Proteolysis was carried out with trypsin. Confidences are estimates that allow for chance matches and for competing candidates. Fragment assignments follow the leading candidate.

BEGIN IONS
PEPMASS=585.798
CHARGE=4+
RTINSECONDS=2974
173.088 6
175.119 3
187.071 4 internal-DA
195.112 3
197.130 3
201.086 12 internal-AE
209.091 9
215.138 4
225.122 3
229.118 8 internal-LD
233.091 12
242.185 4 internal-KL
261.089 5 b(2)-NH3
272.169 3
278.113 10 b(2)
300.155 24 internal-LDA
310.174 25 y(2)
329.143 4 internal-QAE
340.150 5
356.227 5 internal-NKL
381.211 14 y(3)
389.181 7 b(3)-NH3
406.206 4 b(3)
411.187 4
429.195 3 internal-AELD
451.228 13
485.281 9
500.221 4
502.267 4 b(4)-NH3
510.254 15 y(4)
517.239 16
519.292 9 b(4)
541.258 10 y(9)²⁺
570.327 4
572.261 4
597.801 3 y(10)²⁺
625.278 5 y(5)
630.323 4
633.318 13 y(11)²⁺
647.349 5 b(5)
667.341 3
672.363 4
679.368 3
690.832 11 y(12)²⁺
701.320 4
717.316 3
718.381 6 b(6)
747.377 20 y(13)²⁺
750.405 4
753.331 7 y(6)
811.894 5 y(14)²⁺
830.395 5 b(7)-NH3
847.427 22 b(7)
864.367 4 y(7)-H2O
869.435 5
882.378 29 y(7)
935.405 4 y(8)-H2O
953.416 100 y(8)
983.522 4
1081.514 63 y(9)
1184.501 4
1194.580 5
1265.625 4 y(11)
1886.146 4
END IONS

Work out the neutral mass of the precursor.
2339.163 Da, found by subtracting 1.00728 from the m/z and multiplying the difference by 4.

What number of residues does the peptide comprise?
20 residues in total.

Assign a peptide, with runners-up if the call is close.
YNKLQAELDAIKAEQDEAYK (confidence 99%)

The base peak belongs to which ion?
At m/z 953.416 the ion is y(8), which denotes the last 8 residues (AEQDEAYK), charge 1+.

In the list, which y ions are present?
y2, y3, y4, y5, y6, y7, y8, y9, y10, y11, y12, y13 and y14.